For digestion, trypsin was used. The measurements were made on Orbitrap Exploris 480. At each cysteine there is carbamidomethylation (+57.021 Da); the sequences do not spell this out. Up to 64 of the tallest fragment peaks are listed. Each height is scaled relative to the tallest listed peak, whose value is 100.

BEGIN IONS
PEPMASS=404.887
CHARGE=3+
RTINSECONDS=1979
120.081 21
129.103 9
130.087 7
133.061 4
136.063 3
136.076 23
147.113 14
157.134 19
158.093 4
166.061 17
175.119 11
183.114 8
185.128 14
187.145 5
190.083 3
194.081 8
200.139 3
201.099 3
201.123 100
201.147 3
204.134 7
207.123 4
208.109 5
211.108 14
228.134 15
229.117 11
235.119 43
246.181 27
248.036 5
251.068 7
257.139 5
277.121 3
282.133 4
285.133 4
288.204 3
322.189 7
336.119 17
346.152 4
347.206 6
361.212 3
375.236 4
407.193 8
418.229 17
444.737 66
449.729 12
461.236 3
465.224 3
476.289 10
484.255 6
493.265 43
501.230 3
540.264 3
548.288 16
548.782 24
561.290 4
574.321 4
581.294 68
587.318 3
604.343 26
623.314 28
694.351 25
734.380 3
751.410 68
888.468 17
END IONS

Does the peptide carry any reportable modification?
No reportable modification.

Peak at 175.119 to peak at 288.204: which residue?
The gap equals 113.085 and corresponds to leucine or isoleucine (L/I), which has a residue mass of 113.084.

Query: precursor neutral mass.
It comes to 1211.639 Da, via (m/z − 1.00728) × 3.

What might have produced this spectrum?
VQPHFQTSLR (99%)

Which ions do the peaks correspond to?
120.081 → imm(F)
158.093 → y(1)-NH3
175.119 → y(1)
200.139 → a(2)
211.108 → b(2)-NH3
228.134 → b(2)
288.204 → y(2)
375.236 → y(3)
444.737 → y(7)++
484.255 → y(8)-H2O++
493.265 → y(8)++
548.288 → y(9)-H2O++
548.782 → y(9)-NH3++
587.318 → y(5)-NH3
604.343 → y(5)
734.380 → y(6)-NH3
751.410 → y(6)
888.468 → y(7)

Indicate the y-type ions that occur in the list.
y1, y2, y3, y5, y6, y7 and y8.

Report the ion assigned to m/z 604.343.
The identity of the m/z 604.343 peak is y(5): the last 5 residues (QTSLR), charge 1+.

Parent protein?
DNA, SC103 (AO090103000485, Q2TXX0, Aspergillus oryzae), residues 110 to 119.

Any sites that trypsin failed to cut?
It has none.